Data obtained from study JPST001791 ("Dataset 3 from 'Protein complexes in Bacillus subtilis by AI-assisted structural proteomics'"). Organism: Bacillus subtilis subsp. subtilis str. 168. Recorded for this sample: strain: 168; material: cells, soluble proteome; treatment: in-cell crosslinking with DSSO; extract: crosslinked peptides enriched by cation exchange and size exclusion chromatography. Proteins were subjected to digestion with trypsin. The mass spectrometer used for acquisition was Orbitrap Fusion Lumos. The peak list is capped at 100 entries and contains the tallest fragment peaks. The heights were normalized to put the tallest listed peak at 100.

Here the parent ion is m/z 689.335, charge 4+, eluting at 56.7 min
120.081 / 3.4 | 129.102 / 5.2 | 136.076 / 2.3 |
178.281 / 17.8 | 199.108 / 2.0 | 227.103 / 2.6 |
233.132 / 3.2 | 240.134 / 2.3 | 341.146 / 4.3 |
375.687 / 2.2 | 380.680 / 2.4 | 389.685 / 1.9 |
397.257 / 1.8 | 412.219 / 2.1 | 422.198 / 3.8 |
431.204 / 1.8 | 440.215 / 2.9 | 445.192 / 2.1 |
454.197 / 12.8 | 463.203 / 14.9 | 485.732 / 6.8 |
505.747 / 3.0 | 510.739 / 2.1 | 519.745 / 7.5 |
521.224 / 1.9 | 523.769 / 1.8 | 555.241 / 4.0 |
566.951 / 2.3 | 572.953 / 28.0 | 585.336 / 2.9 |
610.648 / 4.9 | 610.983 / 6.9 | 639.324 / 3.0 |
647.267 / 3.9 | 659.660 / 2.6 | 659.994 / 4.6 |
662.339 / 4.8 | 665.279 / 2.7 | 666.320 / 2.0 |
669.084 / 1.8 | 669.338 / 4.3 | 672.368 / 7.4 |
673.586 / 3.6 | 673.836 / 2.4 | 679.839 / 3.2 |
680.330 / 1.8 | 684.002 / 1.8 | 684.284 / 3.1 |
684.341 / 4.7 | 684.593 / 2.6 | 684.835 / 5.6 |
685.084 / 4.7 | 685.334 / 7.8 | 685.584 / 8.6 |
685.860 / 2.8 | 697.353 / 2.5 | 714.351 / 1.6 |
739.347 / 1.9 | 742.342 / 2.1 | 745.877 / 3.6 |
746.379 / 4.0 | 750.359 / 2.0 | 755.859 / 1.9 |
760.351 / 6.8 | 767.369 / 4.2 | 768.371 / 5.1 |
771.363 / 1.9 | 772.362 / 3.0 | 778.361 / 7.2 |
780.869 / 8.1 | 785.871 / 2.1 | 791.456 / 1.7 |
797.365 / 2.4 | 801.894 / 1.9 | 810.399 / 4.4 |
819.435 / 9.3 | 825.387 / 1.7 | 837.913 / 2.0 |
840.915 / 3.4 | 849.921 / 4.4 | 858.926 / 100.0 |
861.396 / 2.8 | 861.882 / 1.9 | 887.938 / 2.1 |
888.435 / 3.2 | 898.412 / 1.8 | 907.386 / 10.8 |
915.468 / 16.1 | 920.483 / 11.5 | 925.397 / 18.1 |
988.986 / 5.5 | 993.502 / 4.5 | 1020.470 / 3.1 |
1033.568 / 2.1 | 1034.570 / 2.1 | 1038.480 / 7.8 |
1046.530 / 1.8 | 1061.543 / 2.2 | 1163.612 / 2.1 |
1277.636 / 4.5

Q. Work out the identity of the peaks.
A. 120.08 [immonium F] | 129.10 [y1-H2O] | 136.08 [immonium Y] | 199.11 [int(PE-CO)] | 227.10 [int(PE)] | 240.13 [b2-H2O] | 341.15 [int(PEN)] | 380.68 [b6-H2O^2] | 389.69 [b6^2] | 397.26 [y3] | 440.22 [int(PENV)] | 454.20 [b7-H2O^2] | 463.20 [b7^2] | 510.74 [b8-H2O^2] | 519.75 [b8^2] | 521.22 [int(YDEL)] | 555.24 [int(PENVD)] | 572.95 [y15^3] | 585.34 [y5] | 610.65 [y16^3] | 610.98 [y16^3 isotope] | 639.32 [y11^2] | 647.27 [b5-H2O] | 659.66 [y17^3] | 659.99 [y17^3 isotope] | 665.28 [b5] | 672.37 [y6] | 684.28 [int(PENVDE)] | 684.84 [precursor-H2O^4] | 685.08 [precursor-NH3^4] | 685.33 [precursor-NH3^4 isotope] | 685.58 [precursor-NH3^4 2nd isotope] | 697.35 [y18^3] | 739.35 [b12^2] | 745.88 [y13^2] | 746.38 [y13^2 isotope] | 760.35 [b6-H2O] | 778.36 [b6] | 801.89 [y14-NH3^2] | 810.40 [y14^2] | 819.44 [y7] | 849.92 [y15-H2O^2] | 858.93 [y15^2] | 861.40 [b7-CH4SO] | 907.39 [b7-H2O] | 915.47 [y16^2] | 920.48 [y8] | 925.40 [b7] | 988.99 [y17^2] | 1020.47 [b8-H2O] | 1033.57 [y9] | 1034.57 [y9 isotope] | 1038.48 [b8] | 1277.64 [y11]

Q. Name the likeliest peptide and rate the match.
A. EKYDELM(+15.99)LPENVDELTFSSTHLK (secure)

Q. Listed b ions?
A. b5, b6, b7, b8 and b12.